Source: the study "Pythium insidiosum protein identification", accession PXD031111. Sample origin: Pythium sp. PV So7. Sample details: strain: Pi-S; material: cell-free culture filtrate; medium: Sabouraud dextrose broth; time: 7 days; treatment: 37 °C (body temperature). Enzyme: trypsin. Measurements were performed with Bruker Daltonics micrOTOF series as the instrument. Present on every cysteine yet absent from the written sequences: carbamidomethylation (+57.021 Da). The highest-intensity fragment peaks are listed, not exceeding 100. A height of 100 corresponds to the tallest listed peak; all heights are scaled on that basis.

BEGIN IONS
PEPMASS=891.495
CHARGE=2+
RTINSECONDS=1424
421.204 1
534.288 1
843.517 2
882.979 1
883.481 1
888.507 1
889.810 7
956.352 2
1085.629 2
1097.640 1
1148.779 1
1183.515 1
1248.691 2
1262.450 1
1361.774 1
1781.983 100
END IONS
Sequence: YKELYNQSLLELIR - high
PTMs: none
Explained intensity: 10%
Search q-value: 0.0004
From protein: Annexin (Annexin) Family (P43SY_008530, A0AAD5QEW2)
Residues: 64-77
Order taken from the database: Y1-E3, N6-Q7, S8-R14
Annotation:
mz,ion
843.52,y7
1248.69,y10
1085.63,y9
883.48,precursor-NH3++ M+1
421.20,b3
534.29,b4
882.98,precursor-NH3++
1361.77,y11